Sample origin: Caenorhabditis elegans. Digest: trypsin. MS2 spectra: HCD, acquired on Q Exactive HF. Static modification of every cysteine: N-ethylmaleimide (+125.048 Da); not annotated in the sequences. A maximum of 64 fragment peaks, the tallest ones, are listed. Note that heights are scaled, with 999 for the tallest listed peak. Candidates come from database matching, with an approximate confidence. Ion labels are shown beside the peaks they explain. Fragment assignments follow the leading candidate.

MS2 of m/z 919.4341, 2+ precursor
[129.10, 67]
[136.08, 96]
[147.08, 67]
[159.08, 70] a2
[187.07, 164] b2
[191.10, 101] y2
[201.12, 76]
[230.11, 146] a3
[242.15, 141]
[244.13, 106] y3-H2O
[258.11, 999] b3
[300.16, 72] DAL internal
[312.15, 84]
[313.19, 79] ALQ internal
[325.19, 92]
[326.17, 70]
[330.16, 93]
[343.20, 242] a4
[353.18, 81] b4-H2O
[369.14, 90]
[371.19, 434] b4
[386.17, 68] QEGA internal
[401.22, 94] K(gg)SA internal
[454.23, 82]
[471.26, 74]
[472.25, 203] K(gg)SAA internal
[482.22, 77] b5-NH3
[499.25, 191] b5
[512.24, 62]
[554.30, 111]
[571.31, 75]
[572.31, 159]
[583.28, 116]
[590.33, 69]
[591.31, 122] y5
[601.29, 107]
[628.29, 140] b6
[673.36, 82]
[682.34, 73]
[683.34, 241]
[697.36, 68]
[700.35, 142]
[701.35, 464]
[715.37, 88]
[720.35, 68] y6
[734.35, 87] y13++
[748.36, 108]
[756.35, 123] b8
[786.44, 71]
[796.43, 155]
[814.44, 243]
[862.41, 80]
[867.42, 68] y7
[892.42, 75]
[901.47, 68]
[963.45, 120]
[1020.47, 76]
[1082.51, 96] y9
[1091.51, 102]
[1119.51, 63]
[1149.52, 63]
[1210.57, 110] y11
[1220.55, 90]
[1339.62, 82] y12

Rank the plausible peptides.
ADALQEGASQFEK(gg)SAAT (secure, 99%)

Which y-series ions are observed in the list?
y2, y5, y6, y7, y9, y11, y12 and y13.

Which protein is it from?
Synaptobrevin-1 (snb-1, O02495), residues 59 to 75.